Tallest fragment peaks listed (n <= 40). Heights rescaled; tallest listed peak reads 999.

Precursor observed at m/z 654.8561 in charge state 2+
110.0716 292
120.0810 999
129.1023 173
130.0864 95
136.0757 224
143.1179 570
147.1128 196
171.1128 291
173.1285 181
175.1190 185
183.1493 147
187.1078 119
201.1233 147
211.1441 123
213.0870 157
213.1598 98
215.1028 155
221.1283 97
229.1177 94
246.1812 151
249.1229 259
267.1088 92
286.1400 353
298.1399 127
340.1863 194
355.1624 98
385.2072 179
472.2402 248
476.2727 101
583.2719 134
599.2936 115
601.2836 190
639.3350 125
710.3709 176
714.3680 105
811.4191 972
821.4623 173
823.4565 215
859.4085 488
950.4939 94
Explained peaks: 129.1023 [y(1)-H2O+]; 130.0864 [y(1)-NH3+]; 136.0757 [Y immonium]; 143.1179 [a(2)+]; 147.1128 [y(1)+]; 171.1128 [b(2)+]; 246.1812 [y(2)+]; 286.1400 [b(3)+]; 355.1624 [b(4)-H2O+]; 476.2727 [y(4)+]; 639.3350 [y(5)+]; 710.3709 [y(6)+]; 823.4565 [y(7)+]
Peptide call: GLDSLLAYTEVK, almost certain
Mods: none
Monoisotopic mass: 1307.6973 Da
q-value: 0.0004
Cleavage: one end was not made by the enzyme
Order not shown by the fragments: G1-L2, S4-L5, T9-E10

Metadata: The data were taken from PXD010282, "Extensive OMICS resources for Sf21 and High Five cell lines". Organisms in this study: Spodoptera frugiperda and Trichoplusia ni. The sample: strain: Sf21; material: cells; extract: tryptic peptides, high pH reversed-phase prefractionated; method: MaxQuant Andromeda peak list, HCD FTMS. Peptides were produced with trypsin as the protease. Peaks come from MaxQuant's processed lists, in which most multiply charged fragments are given as 1+.